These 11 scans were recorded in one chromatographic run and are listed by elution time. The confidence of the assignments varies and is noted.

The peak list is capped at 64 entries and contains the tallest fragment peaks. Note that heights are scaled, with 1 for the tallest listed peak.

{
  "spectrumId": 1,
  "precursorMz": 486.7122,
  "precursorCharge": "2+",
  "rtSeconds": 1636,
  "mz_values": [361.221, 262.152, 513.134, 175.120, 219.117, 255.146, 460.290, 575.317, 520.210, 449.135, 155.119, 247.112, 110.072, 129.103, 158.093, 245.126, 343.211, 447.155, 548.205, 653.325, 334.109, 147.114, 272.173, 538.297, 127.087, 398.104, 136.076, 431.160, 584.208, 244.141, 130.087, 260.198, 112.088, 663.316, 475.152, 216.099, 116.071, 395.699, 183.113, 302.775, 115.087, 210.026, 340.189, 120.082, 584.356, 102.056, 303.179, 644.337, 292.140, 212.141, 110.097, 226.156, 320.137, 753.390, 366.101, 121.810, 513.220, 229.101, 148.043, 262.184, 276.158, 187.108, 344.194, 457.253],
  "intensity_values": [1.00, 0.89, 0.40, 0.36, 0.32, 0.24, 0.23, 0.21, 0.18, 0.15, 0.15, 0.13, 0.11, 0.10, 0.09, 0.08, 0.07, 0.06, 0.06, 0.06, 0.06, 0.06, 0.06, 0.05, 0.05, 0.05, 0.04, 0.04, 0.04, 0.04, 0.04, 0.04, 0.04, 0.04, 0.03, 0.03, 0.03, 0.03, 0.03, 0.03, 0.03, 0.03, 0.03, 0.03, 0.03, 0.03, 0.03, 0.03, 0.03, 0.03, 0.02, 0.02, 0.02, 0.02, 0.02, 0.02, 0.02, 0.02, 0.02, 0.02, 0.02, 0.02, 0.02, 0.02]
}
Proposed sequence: M[+15.9949]VC[+47.9847]DVVSR - 90%
What each peak is: 112.088 = immonium R-NH3 | 158.093 = y1-NH3 | 175.120 = y1 | 183.113 = b2-CH4SO | 187.108 = int. VS | 219.117 = a2 | 229.101 = b2-H2O | 244.141 = y2-H2O | 245.126 = y2-NH3 | 247.112 = b2 | 262.152 = y2 | 334.109 = b3-CH4SO | 343.211 = y3-H2O | 344.194 = y3-NH3 | 361.221 = y3 | 366.101 = int. VC[+47.9847]D | 398.104 = b3 | 449.135 = b4-CH4SO | 460.290 = y4 | 513.134 = b4 | 548.205 = b5-CH4SO | 575.317 = y5

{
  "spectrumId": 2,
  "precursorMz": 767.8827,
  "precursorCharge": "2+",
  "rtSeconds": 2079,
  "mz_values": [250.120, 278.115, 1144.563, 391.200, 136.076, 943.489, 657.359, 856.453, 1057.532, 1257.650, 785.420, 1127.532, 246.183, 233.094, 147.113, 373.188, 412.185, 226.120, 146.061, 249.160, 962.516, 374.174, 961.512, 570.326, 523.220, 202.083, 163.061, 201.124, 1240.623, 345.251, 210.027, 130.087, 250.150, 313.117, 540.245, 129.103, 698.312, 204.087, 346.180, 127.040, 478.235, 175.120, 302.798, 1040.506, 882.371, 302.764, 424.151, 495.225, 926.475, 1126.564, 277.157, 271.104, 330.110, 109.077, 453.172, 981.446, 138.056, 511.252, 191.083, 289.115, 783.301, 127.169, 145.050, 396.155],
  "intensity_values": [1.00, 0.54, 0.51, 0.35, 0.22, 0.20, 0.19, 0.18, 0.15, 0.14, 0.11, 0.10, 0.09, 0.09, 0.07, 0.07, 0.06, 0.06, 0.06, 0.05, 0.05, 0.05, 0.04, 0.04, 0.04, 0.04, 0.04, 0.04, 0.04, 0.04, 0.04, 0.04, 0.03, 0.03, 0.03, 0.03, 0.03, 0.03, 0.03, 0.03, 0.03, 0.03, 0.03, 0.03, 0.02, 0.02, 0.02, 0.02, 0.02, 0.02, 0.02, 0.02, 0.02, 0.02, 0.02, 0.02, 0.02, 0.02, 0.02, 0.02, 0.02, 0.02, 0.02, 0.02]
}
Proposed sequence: NYISNSAQSN[-17.0265]GAVVK - 70%
What each peak is: 129.103 = y1-H2O | 130.087 = y1-NH3 | 136.076 = immonium Y | 147.113 = y1 | 201.124 = int. IS | 202.083 = int. SN | 246.183 = y2 | 249.160 = int. YI-CO | 250.120 = a2 | 271.104 = int. SNS-H2O | 277.157 = int. YI | 278.115 = b2 | 289.115 = int. SNS | 313.117 = int. QSN[-17.0265] | 345.251 = y3 | 373.188 = b3-H2O | 374.174 = b3-NH3 | 391.200 = b3 | 478.235 = b4 | 570.326 = y6 | 657.359 = y7 | 785.420 = y8 | 856.453 = y9 | 943.489 = y10 | 1040.506 = y11-NH3 | 1057.532 = y11 | 1126.564 = y12-H2O | 1127.532 = y12-NH3 | 1144.563 = y12 | 1240.623 = y13-NH3 | 1257.650 = y13

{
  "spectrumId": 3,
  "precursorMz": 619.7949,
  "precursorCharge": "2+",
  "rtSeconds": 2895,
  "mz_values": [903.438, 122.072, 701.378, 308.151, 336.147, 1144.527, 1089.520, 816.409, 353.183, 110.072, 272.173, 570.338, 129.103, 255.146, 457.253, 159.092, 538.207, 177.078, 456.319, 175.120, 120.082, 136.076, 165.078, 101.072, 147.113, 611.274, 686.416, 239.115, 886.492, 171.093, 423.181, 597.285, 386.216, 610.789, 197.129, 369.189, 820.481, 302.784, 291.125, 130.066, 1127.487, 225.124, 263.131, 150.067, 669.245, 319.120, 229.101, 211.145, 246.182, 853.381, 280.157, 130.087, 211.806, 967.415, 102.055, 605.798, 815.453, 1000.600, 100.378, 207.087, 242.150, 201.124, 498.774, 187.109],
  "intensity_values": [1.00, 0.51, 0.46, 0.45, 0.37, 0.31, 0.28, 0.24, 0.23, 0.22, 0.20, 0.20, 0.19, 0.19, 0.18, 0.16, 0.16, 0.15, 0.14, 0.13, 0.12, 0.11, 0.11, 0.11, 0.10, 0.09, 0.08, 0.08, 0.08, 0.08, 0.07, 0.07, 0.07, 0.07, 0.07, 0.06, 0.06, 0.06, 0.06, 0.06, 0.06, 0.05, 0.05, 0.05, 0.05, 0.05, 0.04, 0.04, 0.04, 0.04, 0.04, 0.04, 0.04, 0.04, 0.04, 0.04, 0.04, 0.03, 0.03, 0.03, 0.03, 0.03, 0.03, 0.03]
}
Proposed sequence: [+27.9949]-HWADMLANPR - 85%
What each peak is: 110.072 = immonium H | 159.092 = immonium W | 175.120 = y1 | 255.146 = y2-NH3 | 272.173 = y2 | 369.189 = y3-NH3 | 386.216 = y3 | 423.181 = b3 | 457.253 = y4 | 538.207 = b4 | 570.338 = y5 | 610.789 = parent-H2O++ | 611.274 = parent-NH3++ | 669.245 = b5 | 701.378 = y6 | 816.409 = y7 | 853.381 = b7 | 967.415 = b8

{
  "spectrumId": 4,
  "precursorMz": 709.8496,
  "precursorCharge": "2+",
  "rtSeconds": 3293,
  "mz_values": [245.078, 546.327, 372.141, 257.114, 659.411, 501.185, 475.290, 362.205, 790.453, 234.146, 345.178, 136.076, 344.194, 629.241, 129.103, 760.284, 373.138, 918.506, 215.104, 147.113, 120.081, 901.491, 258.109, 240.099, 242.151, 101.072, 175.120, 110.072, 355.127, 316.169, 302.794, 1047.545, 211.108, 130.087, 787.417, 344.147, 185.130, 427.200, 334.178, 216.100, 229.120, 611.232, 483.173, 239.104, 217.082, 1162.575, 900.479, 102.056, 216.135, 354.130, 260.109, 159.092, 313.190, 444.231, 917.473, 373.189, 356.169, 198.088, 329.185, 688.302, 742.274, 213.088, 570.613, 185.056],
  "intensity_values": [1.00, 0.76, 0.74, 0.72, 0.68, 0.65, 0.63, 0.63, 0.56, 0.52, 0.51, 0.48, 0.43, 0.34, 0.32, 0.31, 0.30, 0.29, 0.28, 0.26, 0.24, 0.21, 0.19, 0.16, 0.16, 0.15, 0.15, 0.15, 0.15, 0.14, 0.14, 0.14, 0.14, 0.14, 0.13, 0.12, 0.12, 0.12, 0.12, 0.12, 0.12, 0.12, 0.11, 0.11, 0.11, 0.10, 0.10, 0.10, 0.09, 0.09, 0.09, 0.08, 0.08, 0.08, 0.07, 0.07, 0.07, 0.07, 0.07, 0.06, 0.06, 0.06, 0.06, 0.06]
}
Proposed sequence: [+27.9949]-EVDEQMLAIQSK - 90%
What each peak is: 101.072 = immonium Q | 102.056 = immonium E | 129.103 = y1-H2O | 130.087 = y1-NH3 | 147.113 = y1 | 185.130 = int. LA | 198.088 = int. QS-H2O | 215.104 = int. VD | 216.100 = int. QS | 216.135 = y2-H2O | 217.082 = int. DE-CO | 229.120 = a2 | 234.146 = y2 | 239.104 = b2-H2O | 240.099 = int. EQ-H2O | 242.151 = int. IQ | 245.078 = int. DE | 257.114 = b2 | 258.109 = int. EQ | 260.109 = int. QM | 313.190 = int. AIQ | 316.169 = int. MLA | 329.185 = int. IQS | 344.147 = a3 | 344.194 = y3-H2O | 345.178 = y3-NH3 | 354.130 = b3-H2O | 355.127 = int. DEQ-H2O | 362.205 = y3 | 372.141 = b3 | 373.138 = int. DEQ | 373.189 = int. QML | 444.231 = int. QMLA | 475.290 = y4 | 483.173 = b4-H2O | 501.185 = b4 | 546.327 = y5 | 611.232 = b5-H2O | 629.241 = b5 | 659.411 = y6 | 742.274 = b6-H2O | 760.284 = b6 | 790.453 = y7 | 901.491 = y8-NH3 | 918.506 = y8 | 1047.545 = y9 | 1162.575 = y10

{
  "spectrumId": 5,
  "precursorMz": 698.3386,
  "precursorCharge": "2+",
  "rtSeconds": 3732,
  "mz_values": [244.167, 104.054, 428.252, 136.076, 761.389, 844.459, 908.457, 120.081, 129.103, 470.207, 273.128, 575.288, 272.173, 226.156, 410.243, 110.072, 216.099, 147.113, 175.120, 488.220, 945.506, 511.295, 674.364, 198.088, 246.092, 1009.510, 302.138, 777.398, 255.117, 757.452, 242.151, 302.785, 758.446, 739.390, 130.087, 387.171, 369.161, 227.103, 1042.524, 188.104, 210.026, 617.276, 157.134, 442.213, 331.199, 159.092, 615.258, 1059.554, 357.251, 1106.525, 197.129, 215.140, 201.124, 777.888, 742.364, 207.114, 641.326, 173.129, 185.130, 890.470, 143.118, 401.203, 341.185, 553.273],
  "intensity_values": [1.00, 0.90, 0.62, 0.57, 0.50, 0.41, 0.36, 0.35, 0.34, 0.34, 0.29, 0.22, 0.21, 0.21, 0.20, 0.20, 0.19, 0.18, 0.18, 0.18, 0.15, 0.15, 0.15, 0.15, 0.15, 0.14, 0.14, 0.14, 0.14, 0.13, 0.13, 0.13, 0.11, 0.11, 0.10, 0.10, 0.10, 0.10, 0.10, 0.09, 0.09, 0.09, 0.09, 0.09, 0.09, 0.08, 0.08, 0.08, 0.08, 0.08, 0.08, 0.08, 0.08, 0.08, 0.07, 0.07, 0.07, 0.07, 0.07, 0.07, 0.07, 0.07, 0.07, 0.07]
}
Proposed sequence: [+27.9949]-IMNTFSVM[+15.9949]PSPK - 90%
What each peak is: 104.054 = immonium M | 120.081 = immonium F | 129.103 = y1-H2O | 130.087 = y1-NH3 | 147.113 = y1 | 188.104 = int. NT-CO | 198.088 = int. NT-H2O | 216.099 = int. NT | 226.156 = y2-H2O | 244.167 = y2 | 246.092 = int. MN | 255.117 = b2-H2O | 273.128 = b2 | 331.199 = y3 | 369.161 = b3-H2O | 387.171 = b3 | 410.243 = y4-H2O | 428.252 = y4 | 470.207 = b4-H2O | 488.220 = b4 | 553.273 = y10-H2O++ | 575.288 = y5 | 617.276 = b5-H2O | 674.364 = y6 | 761.389 = y7 | 844.459 = y8-CH4SO | 908.457 = y8 | 945.506 = y9-CH4SO | 1009.510 = y9 | 1059.554 = y10-CH4SO | 1106.525 = y10-NH3

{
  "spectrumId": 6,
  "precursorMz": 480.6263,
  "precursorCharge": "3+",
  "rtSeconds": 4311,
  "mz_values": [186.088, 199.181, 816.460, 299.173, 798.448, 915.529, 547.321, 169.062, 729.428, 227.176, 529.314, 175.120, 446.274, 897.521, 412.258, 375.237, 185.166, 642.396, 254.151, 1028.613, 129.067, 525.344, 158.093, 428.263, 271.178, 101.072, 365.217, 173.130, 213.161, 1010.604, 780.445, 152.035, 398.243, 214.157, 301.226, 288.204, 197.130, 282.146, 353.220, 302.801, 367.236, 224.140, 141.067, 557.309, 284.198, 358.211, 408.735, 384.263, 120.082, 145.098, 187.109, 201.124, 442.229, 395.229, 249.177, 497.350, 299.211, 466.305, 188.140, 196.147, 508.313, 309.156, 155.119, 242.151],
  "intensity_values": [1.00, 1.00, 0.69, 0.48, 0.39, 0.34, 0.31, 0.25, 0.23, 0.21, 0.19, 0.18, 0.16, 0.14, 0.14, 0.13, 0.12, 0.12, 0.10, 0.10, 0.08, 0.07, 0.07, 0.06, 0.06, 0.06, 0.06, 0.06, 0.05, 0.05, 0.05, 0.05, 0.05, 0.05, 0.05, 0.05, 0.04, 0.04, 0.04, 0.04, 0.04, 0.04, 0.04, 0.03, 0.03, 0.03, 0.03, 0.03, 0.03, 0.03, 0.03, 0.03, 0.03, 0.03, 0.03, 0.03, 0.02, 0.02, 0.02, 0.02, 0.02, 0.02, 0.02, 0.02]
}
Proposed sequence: LIGQIVSSIT[-18.0106]ASLR - 65%; alternatively LIGQIVSS[-18.0106]ITASLR - 20%
What each peak is, taking the likeliest candidate: 101.072 = immonium Q | 158.093 = y1-NH3 | 173.130 = int. SI-CO | 175.120 = y1 | 185.166 = int. IV-CO | 186.088 = int. GQ | 187.109 = int. VS | 197.130 = int. IT[-18.0106] | 199.181 = a2 | 201.124 = int. SI | 213.161 = int. IV | 214.157 = int. QI-CO | 227.176 = b2 | 242.151 = int. QI | 271.178 = y2-NH3 | 284.198 = b3 | 288.204 = y2 | 299.173 = int. IGQ | 358.211 = y3-NH3 | 365.217 = y7++ | 375.237 = y3 | 384.263 = a4 | 395.229 = b4-NH3 | 398.243 = int. GQIV | 408.735 = y8++ | 412.258 = b4 | 428.263 = y4-H2O | 446.274 = y4 | 497.350 = a5 | 508.313 = b5-NH3 | 525.344 = b5 | 529.314 = y5 | 642.396 = y6 | 729.428 = y7 | 798.448 = y8-H2O | 816.460 = y8 | 897.521 = y9-H2O | 915.529 = y9 | 1010.604 = y10-H2O | 1028.613 = y10

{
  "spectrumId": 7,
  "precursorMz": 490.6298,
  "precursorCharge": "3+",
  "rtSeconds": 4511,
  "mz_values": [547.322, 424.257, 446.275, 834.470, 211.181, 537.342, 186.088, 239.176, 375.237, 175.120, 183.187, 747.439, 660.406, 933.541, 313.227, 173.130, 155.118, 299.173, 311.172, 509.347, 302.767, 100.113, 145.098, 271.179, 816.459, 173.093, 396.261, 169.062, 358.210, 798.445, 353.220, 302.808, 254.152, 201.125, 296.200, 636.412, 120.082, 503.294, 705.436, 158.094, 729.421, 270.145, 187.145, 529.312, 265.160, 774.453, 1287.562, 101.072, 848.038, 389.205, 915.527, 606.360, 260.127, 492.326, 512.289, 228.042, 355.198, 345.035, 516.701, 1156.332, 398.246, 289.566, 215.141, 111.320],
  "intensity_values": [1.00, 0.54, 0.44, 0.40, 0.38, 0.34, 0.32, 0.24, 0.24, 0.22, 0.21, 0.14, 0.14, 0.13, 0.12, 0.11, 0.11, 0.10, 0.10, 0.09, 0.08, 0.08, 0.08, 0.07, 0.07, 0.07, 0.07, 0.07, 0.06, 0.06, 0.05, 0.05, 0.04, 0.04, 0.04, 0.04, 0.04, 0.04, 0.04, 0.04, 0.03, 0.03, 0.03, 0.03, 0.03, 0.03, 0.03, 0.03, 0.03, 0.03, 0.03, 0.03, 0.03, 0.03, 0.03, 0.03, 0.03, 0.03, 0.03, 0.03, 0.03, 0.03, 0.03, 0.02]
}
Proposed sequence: LIS[-18.0106]QIVSSITASLR - 85%
What each peak is: 101.072 = immonium Q | 145.098 = int. TA-CO | 158.094 = y1-NH3 | 173.093 = int. TA | 173.130 = int. SI-CO | 175.120 = y1 | 187.145 = int. IT-CO | 201.125 = int. SI | 215.141 = int. IT | 260.127 = int. TAS | 265.160 = y5-H2O++ | 271.179 = y2-NH3 | 296.200 = b3 | 311.172 = int. IS[-18.0106]Q | 358.210 = y3-NH3 | 375.237 = y3 | 389.205 = int. SSIT | 396.261 = a4 | 424.257 = b4 | 446.275 = y4 | 509.347 = a5 | 529.312 = y5-H2O | 537.342 = b5 | 547.322 = y5 | 636.412 = b6 | 660.406 = y6 | 705.436 = b7-H2O | 747.439 = y7 | 816.459 = y8-H2O | 834.470 = y8 | 915.527 = y9-H2O | 933.541 = y9

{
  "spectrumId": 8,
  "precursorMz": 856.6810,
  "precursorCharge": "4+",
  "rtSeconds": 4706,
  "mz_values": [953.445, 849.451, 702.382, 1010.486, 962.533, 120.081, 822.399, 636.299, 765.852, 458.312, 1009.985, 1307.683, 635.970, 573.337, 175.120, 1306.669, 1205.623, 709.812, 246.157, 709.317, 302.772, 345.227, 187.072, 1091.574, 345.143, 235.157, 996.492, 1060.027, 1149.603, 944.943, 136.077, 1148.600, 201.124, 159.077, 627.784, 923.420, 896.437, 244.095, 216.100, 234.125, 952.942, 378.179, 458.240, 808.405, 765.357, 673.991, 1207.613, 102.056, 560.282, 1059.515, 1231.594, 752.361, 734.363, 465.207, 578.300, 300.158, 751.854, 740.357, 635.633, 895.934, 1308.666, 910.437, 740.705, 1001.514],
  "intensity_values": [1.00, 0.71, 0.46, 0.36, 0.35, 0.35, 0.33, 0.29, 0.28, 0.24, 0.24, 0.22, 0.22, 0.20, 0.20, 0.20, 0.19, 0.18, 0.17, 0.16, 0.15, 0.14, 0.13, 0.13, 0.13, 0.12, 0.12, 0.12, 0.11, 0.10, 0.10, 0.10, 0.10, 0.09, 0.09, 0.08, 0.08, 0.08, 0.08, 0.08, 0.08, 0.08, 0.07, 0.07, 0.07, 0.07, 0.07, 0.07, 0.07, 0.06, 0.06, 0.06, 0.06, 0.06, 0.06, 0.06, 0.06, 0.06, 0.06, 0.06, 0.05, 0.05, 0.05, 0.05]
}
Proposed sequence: LHDSISEEGFH[+15.9949]YLVFDLVTGGELFEDIVAR - 50%; alternatively LH[+15.9949]DSISEEGFHYLVFDLVTGGELFEDIVAR - 15%
What each peak is, taking the likeliest candidate: 102.056 = immonium E | 120.081 = immonium F | 136.077 = immonium Y | 159.077 = int. TG | 175.120 = y1 | 187.072 = int. EG | 201.124 = int. SI | 216.100 = int. TGG | 244.095 = int. GGE | 246.157 = y2 | 300.158 = int. GEL | 345.143 = int. TGGE | 345.227 = y3 | 458.312 = y4 | 573.337 = y5 | 635.970 = b16+++ | 636.299 = b16+++ M+1 | 702.382 = y6 | 740.357 = b19+++ | 822.399 = b14++ | 849.451 = y7 | 895.934 = b15++ | 896.437 = b15++ M+1 | 953.445 = b16++ | 962.533 = y8 | 1009.985 = b17++ | 1010.486 = b17++ M+1 | 1059.515 = b18++ | 1091.574 = y9 | 1148.600 = y10 | 1149.603 = y10 M+1 | 1205.623 = y11 | 1231.594 = b22++ | 1306.669 = y12 | 1307.683 = y12 M+1

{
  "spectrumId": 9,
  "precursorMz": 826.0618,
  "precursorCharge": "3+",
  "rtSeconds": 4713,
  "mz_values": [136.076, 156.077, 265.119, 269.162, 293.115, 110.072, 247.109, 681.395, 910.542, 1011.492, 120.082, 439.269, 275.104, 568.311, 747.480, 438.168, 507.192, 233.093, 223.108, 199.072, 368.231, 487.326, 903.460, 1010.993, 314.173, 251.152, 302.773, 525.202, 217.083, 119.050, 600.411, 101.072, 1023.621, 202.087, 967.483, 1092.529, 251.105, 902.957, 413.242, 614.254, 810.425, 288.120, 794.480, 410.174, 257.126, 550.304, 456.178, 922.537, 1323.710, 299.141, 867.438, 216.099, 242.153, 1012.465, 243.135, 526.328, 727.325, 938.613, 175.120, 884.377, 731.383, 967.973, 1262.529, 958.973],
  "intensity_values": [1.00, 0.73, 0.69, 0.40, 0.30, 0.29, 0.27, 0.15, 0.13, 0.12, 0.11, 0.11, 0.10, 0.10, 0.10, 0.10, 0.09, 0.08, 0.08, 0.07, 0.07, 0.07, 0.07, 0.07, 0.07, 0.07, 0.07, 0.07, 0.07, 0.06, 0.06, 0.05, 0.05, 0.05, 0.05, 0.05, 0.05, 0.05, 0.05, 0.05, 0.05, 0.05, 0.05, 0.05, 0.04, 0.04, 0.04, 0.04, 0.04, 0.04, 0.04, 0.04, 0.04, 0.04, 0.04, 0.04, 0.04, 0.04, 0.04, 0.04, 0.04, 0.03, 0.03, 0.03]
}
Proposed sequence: EYYSEADASHC[+57.0215]IQQILEAVLH - 90%
What each peak is: 101.072 = immonium Q | 110.072 = immonium H | 136.076 = immonium Y | 156.077 = y1 | 199.072 = int. SE-H2O | 217.083 = int. SE | 223.108 = int. YS-CO | 233.093 = int. YS-H2O | 242.153 = int. IQ | 243.135 = int. LE | 251.105 = int. YS | 251.152 = y2-H2O | 257.126 = int. QQ | 265.119 = a2 | 269.162 = y2 | 275.104 = b2-H2O | 288.120 = int. SEA | 293.115 = b2 | 314.173 = int. LEA | 368.231 = y3 | 413.242 = int. LEAV | 438.168 = b3-H2O | 439.269 = y4 | 456.178 = b3 | 525.202 = b4-H2O | 550.304 = y5-H2O | 568.311 = y5 | 681.395 = y6 | 794.480 = y7 | 867.438 = y15++ | 902.957 = y16++ | 903.460 = y16++ M+1 | 922.537 = y8 | 958.973 = y17-NH3++ | 967.483 = y17++ | 1010.993 = y18++ | 1011.492 = y18++ M+1 | 1092.529 = y19++ | 1323.710 = y11

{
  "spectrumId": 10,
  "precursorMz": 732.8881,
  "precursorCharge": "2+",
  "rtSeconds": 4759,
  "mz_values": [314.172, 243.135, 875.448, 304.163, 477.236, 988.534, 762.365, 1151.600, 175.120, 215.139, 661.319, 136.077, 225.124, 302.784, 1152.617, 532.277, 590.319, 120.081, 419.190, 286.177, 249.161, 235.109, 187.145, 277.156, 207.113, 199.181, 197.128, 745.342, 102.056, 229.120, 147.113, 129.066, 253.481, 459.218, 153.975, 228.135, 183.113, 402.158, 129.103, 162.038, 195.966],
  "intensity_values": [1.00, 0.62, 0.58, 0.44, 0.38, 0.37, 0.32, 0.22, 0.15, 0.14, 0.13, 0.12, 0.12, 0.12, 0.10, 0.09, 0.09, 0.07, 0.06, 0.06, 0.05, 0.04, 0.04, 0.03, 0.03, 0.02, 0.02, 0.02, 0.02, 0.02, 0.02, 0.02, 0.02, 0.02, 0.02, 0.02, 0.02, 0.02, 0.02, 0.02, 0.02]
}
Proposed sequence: [+27.9949]-TLAYIITELDER - 90%
What each peak is: 102.056 = a1 | 136.077 = immonium Y | 175.120 = y1 | 207.113 = int. AY-CO | 215.139 = a2 | 225.124 = b2-H2O | 229.120 = int. LD | 235.109 = int. AY | 243.135 = b2 | 249.161 = int. YI-CO | 277.156 = int. YI | 286.177 = a3 | 304.163 = y2 | 314.172 = b3 | 419.190 = y3 | 477.236 = b4 | 532.277 = y4 | 590.319 = b5 | 661.319 = y5 | 745.342 = y6-NH3 | 762.365 = y6 | 875.448 = y7 | 988.534 = y8 | 1151.600 = y9

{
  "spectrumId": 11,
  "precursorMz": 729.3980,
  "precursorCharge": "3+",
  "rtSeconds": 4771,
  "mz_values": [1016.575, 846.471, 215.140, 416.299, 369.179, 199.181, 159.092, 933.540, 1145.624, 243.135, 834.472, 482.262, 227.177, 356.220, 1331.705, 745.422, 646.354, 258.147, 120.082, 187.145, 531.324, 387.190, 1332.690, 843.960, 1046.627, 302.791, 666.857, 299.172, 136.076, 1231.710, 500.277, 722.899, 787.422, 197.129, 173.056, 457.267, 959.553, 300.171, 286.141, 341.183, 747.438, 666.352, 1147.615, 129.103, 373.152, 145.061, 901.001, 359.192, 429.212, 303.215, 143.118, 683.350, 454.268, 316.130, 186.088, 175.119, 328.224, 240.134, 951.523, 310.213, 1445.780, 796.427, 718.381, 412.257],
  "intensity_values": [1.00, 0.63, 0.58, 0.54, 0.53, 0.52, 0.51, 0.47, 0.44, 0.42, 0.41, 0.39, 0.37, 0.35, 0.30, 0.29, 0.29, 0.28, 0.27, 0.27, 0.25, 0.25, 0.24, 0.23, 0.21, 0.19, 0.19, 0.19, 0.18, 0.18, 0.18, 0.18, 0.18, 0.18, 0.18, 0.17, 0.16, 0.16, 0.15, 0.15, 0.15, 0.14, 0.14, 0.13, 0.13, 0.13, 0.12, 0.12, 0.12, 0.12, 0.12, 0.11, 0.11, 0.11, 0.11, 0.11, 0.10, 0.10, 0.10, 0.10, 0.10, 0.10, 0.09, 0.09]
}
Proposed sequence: N[+0.9840]GLTLIELWEGLTVDDIRK - 98%
What each peak is: 129.103 = y1-H2O | 145.061 = a2 | 159.092 = immonium W | 173.056 = b2 | 187.145 = int. LT-CO | 197.129 = int. LT-H2O | 199.181 = int. LI-CO | 215.140 = int. LT | 227.177 = int. LI | 243.135 = int. IE | 258.147 = a3 | 286.141 = b3 | 300.171 = int. LW | 303.215 = y2 | 310.213 = int. LTL-H2O | 316.130 = int. WE | 328.224 = int. LTL | 356.220 = int. LIE | 359.192 = a4 | 369.179 = b4-H2O | 373.152 = int. WEG | 387.190 = b4 | 416.299 = y3 | 429.212 = int. ELW | 457.267 = int. TLIE | 482.262 = b5-H2O | 500.277 = b5 | 531.324 = y4 | 646.354 = y5 | 666.352 = y11++ | 666.857 = y11++ M+1 | 722.899 = y12++ | 745.422 = y6 | 787.422 = y13++ | 843.960 = y14++ | 846.471 = y7 | 959.553 = y8 | 1016.575 = y9 | 1145.624 = y10 | 1331.705 = y11

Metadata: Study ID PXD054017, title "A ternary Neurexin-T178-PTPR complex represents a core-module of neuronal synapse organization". Species listed for the study: Mus musculus and Rattus norvegicus. The protease used was trypsin. MS2 fragmentation method: HCD.